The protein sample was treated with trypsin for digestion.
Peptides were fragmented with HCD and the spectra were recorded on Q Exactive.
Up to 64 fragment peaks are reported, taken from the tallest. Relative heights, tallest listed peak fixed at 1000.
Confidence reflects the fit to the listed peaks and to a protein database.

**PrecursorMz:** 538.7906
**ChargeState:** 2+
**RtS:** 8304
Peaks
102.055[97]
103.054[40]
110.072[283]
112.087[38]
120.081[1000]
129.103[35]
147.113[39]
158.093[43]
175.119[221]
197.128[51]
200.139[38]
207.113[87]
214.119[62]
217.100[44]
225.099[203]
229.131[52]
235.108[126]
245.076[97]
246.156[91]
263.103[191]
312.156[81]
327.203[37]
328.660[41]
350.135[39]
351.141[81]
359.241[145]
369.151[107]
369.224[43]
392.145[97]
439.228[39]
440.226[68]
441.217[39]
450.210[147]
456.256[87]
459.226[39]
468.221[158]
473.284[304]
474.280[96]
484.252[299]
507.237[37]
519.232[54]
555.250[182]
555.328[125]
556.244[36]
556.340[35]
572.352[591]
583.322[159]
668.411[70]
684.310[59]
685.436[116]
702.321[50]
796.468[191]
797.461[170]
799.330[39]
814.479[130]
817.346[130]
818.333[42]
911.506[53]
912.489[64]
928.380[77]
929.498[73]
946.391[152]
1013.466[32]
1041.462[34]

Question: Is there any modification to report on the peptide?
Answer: None to report.

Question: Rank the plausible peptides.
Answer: FDEIVNIAR, 99%

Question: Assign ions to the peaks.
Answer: 175.12 y1; 246.16 y2; 359.24 y3; 473.28 y4; 572.35 y5; 685.44 y6; 814.48 y7; 929.50 y8; 263.10 b2; 392.15 b3; 158.09 y1-NH3; 229.13 y2-NH3; 456.26 y4-NH3; 555.33 y5-NH3; 668.41 y6-NH3; 796.47 y7-H2O; 235.11 a2; 214.12 VN internal; 245.08 DE internal; 327.20 IVN internal; 102.06 E immonium; 112.09 R-NH3 immonium; 120.08 F immonium

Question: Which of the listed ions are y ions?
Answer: y1, y2, y3, y4, y5, y6, y7 and y8.